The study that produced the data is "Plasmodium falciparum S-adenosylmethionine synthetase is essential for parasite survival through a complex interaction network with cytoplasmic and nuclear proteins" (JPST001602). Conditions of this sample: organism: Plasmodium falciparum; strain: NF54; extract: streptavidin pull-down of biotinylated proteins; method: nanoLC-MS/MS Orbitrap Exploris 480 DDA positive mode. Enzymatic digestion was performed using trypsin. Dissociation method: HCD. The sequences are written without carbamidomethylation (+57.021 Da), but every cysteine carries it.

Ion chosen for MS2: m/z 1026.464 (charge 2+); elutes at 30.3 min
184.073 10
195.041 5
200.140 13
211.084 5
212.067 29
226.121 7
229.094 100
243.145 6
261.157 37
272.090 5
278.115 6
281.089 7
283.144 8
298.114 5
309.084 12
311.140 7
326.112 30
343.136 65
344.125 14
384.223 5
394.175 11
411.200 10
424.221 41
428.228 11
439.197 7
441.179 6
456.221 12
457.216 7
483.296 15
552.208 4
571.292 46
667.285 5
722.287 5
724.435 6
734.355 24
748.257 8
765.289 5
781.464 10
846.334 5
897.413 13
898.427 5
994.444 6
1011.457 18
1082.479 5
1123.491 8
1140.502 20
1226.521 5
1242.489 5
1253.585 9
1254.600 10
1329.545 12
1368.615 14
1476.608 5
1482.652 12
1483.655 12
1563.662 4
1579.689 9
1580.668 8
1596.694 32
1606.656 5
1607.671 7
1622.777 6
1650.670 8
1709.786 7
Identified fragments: 261.157 = y2 | 424.221 = y3 | 571.292 = y4 | 734.355 = y5 | 897.413 = y6 | 1011.457 = y7 | 1140.502 = y8 | 1253.585 = y9 | 1368.615 = y10 | 1482.652 = y11 | 1596.694 = y12 | 1709.786 = y13 | 229.094 = b2 | 343.136 = b3 | 456.221 = b4 | 243.145 = y2-H2O | 994.444 = y7-NH3 | 1579.689 = y12-NH3 | 211.084 = b2-H2O | 212.067 = b2-NH3 | 326.112 = b3-NH3 | 439.197 = b4-NH3 | 667.285 = b6-NH3 | 428.228 = a4 | 278.115 = int. NY | 283.144 = int. YF-CO | 311.140 = int. YF | 441.179 = int. NYY | 1483.655 = y11 isotope
Proposed sequence: NNNINNDLENYYFYNK, probability 99%
Modified residues: none | Chemical formula: C91H126N24O31 | Monoisotopic mass: 2050.9021 Da | Cleavages seen: 13 of 15 | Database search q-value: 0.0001 | Precursor neutral mass: 2050.913 Da